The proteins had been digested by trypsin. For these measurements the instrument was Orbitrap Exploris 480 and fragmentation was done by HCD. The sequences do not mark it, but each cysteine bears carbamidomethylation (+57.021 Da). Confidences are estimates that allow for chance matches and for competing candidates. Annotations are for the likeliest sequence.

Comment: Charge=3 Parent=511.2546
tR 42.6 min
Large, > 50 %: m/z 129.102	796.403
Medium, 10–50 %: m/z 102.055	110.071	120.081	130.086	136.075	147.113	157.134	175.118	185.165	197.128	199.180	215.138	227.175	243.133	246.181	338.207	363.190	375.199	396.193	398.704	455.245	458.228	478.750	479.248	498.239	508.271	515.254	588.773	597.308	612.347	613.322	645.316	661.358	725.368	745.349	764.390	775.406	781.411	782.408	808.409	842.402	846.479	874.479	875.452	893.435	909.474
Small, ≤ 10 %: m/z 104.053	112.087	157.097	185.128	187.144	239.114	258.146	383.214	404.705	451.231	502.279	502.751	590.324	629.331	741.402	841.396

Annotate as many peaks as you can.
y1 = 175.12, y3 = 375.20, y7 = 745.35, y8++ = 451.23, y9++ = 515.25, y10++ = 588.77, y11++ = 645.32, b2 = 243.13, b3-H2O = 338.21, a1 = 102.06, a2 = 215.14, M immonium = 104.05, R-NH3 immonium = 112.09

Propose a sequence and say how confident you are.
EILM[+15.9949]QRPASDAER
Probability correct: 99%

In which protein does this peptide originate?
Transcriptional regulator (pRL90275, Q1M8G7, Rhizobium johnstonii), residues 146 to 158; the same sequence is also encoded elsewhere (other genes: 8).

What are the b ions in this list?
b2.

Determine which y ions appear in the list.
y1, y3, y7, y8, y9, y10 and y11.

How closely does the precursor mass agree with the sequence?
By calculation the m/z is 511.2560, which means an error of -2.7 ppm.